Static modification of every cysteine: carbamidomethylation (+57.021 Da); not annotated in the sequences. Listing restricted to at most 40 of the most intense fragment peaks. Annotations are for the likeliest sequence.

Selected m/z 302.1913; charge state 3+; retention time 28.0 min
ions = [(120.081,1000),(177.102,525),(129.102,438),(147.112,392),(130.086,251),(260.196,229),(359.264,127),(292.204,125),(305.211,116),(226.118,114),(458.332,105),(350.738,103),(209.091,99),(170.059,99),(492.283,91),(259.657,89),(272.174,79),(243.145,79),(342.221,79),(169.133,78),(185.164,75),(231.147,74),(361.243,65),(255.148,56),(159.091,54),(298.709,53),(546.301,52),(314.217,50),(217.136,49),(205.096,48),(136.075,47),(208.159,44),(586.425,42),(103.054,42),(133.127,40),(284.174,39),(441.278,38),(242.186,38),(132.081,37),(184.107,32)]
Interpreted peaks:
- 147.112: y1 +K
- 260.196: y2 +L
- 359.264: y3 +V
- 458.332: y4 +V
- 586.425: y5 +K
- 350.738: y6++ +N
- 205.096: b2 +GF
- 546.301: b5 +NKV
- 129.102: y1-H2O
- 130.086: y1-NH3
- 242.186: y2-H2O
- 342.221: y6-NH3++
- 177.102: a2
- 243.145: int(NK)
- 441.278: int(NKVV)
- 120.081: imm F
First choice: GFNKVVLK
Conf.: fairly high
Not ruled out: none close
Molecular formula: C43H73N11O10
Bonds covered: 6 of 7
Neutral mass: 903.552 Da
Residues whose order the peaks leave open: G1-F2

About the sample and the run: Sample from Homo sapiens. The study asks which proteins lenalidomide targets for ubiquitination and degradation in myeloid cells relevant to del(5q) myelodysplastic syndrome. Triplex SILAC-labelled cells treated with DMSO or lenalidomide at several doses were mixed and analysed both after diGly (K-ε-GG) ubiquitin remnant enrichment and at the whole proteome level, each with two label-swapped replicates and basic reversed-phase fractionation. Experimental condition: extract: whole proteome; method: triplex SILAC (light/medium/heavy), basic reversed-phase fractionation, Q Exactive; silac mix: light lenalidomide 1 uM, medium lenalidomide 10 uM, heavy DMSO; fraction: 06. Digested with trypsin. The method of fragmentation was HCD.